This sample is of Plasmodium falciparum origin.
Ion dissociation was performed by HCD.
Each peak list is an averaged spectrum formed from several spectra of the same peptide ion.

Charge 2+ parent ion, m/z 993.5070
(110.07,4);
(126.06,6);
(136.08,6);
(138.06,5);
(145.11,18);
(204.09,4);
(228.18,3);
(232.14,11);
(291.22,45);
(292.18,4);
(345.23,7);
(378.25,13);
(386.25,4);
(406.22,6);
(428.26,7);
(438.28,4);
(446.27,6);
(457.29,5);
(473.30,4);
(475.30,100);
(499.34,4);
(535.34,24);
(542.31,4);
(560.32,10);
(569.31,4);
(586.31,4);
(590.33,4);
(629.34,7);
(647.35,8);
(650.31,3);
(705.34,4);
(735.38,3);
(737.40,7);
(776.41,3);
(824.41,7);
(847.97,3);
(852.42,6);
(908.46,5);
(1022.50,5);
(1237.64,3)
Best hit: [iTRAQ4plex]-FNPM[Oxidation]VATQLC[Carbamidomethyl]EPFK[iTRAQ4plex]
Estimated probability: 0.99
Calculated monoisotopic mass: 1984.9994 Da
Peak annotations:
- y1, 291.22
- y2, 438.28
- y3, 535.34
- y5, 824.41
- y9, 1237.64
- b1, 292.18
- b2, 406.22
- b4, 650.31
- y4-NH3, 647.35
- b4-CH4SO, 586.31
- intact tag, 145.11